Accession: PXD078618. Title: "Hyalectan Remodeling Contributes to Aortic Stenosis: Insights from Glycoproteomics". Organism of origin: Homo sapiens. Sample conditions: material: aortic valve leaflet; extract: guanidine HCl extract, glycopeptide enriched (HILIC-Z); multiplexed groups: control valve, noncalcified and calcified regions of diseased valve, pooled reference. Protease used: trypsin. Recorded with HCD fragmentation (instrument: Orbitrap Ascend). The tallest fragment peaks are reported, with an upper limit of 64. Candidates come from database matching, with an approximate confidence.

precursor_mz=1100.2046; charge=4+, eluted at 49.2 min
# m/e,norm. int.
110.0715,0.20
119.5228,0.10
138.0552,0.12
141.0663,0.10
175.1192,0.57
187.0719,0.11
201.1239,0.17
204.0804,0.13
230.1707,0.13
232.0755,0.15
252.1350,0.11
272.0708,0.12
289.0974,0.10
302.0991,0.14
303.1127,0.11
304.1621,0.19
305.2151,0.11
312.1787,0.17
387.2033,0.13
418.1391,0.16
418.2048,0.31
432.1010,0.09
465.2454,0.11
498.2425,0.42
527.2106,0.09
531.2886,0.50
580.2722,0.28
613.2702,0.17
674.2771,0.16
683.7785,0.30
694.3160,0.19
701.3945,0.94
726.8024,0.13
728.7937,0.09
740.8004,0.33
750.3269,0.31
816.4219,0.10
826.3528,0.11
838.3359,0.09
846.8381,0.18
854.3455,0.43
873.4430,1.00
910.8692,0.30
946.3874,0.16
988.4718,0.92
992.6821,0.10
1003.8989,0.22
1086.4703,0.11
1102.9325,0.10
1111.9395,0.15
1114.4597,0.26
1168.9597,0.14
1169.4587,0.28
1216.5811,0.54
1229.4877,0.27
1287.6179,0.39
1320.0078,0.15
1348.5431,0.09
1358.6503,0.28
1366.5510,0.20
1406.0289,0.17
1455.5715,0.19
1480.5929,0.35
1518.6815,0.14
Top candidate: [+304.2071]-C[+57.0215]DNC[+57.0215]PYN[+0.9840]HNPDQADTDNNGEGDAC[+57.0215]AADIDGDGILNER
ID confidence: confident, 98%
Could also be: none found
Chemical formula: C167[13C]7H262N52[15N]2O74S3
Calculated monoisotopic mass: 4396.7736 Da
Precursor mass error: +3.6 ppm
Explained intensity: 78%
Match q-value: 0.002
Organism: Homo sapiens
Measured neutral mass: 4396.789 Da
Order not shown by the fragments: P5-Y6, P10-D11, T15-D16, N18-A23, D27-I28, G32-I33
Assignments: 110.0715 (immonium H) | 175.1192 (y1) | 187.0719 (internal-AD) | 204.0804 (internal-AC[+57.0215]-CO) | 232.0755 (internal-AC[+57.0215]) | 302.0991 (internal-EGD) | 303.1127 (internal-AC[+57.0215]A) | 304.1621 (y2) | 305.2151 (cleaved tag) | 418.1391 (internal-DAC[+57.0215]A) | 418.2048 (y3) | 465.2454 (b1) | 527.2106 (internal-PDQAD) | 531.2886 (y4) | 580.2722 (b2) | 683.7785 (b8++) | 694.3160 (b3) | 701.3945 (y6) | 740.8004 (b9++) | 816.4219 (y7) | 826.3528 (a4) | 846.8381 (b11++) | 854.3455 (b4) | 873.4430 (y8) | 910.8692 (b12++) | 946.3874 (b13++) | 988.4718 (y9) | 1003.8989 (b14++) | 1086.4703 (a6) | 1102.9325 (b16-H2O++) | 1111.9395 (b16++) | 1114.4597 (b6) | 1168.9597 (b17++) | 1169.4587 (b17++ 13C) | 1216.5811 (y11) | 1229.4877 (b7) | 1287.6179 (y12) | 1348.5431 (b8-H2O) | 1358.6503 (y13) | 1366.5510 (b8) | 1480.5929 (b9) | 1518.6815 (y14)